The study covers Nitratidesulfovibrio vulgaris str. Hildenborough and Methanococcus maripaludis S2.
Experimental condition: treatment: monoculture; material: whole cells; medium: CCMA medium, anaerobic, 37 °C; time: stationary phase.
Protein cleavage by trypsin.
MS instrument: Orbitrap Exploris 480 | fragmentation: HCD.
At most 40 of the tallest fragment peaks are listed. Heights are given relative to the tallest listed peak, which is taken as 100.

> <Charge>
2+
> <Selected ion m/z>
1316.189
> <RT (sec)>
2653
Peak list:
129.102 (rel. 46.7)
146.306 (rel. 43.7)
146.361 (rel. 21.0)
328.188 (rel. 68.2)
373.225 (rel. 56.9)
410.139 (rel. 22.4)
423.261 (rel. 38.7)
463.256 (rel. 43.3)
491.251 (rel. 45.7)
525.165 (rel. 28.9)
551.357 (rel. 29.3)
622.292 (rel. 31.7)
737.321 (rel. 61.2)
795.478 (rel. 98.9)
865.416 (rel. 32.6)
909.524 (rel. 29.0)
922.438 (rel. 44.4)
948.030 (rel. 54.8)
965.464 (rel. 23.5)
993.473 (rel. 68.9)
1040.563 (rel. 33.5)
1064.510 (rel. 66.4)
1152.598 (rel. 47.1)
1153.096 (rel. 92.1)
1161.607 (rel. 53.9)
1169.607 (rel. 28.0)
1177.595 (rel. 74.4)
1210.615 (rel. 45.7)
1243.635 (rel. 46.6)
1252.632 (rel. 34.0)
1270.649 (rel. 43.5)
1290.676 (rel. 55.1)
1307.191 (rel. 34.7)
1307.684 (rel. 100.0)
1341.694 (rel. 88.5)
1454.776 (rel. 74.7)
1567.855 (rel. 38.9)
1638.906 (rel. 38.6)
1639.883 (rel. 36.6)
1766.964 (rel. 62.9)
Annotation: {"423.261": "y3", "551.357": "y4", "795.478": "y6", "909.524": "y7", "1040.563": "y8", "1169.607": "y9", "1270.649": "y10", "1341.694": "y11", "1454.776": "y12", "1567.855": "y13", "1638.906": "y14", "1766.964": "y16", "948.030": "y17^2", "1152.598": "y20^2", "328.188": "b3", "491.251": "b4", "622.292": "b5", "737.321": "b6", "865.416": "b7", "922.438": "b8", "993.473": "b9", "1064.510": "b10", "1177.595": "b11", "1290.676": "b12", "1161.607": "b21^2", "129.102": "y1-H2O", "1252.632": "y10-H2O", "1153.096": "b21-NH3^2", "463.256": "a4", "1307.191": "p-H2O^2", "1307.684": "p-NH3^2", "373.225": "internal PFK", "410.139": "internal DYM", "525.165": "internal DYMD"}
Peptide: LVDYMDKGAAIIATEMNPFKLYK
Chance of being right: 0.99
Modified residues: none | Molecular formula: C121H191N27O34S2 | Matched intensity: 89% | Backbone bonds with an ion: 18 of 22 | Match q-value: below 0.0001 | Source protein: Large ribosomal subunit protein uL10 (rpl10, Q6M0L1) | Protein's organism: Methanococcus maripaludis | Observed mass: 2630.363 Da